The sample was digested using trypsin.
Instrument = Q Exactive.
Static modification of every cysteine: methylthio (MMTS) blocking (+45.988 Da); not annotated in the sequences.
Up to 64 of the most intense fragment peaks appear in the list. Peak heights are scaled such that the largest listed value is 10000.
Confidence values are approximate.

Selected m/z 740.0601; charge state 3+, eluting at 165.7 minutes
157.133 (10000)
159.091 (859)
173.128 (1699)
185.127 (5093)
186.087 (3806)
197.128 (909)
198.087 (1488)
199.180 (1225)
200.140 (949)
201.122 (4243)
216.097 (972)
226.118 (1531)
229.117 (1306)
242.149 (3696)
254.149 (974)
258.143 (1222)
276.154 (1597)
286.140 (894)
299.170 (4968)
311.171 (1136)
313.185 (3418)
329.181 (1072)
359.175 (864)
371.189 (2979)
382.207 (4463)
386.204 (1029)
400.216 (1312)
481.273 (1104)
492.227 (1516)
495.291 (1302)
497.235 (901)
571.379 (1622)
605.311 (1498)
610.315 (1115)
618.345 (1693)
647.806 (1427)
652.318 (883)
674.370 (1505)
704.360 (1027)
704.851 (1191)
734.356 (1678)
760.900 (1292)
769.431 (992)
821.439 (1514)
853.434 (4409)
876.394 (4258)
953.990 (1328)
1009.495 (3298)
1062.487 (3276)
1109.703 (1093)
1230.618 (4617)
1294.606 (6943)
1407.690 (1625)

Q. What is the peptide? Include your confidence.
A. ALQSIGQLIGEVM(+15.99)KELSEEK
P(correct): 0.99

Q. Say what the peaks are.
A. 157.133 [a2], 1294.606 [y11], 185.127 [b2], 299.170 [int. IGQ], 1230.618 [y11-CH4SO], 382.207 [b4-H2O], 853.434 [y15++], 201.122 [int. SI], 186.087 [int. GQ], 242.149 [int. LQ], 313.185 [b3], 1009.495 [y8], 173.128 [int. SI-CO], 734.356 [y6], 1407.690 [y12], 276.154 [y2], 492.227 [y4], 821.439 [y15-CH4SO++], 605.311 [y5], 198.087 [int. QS-H2O], 647.806 [y11++], 400.216 [b4], 229.117 [int. EV], 495.291 [b5-H2O], 760.900 [y13++], 258.143 [y2-H2O], 311.171 [int. LQS-H2O], 329.181 [int. LQS], 704.360 [y12++], 216.097 [int. QS], 286.140 [int. GEV]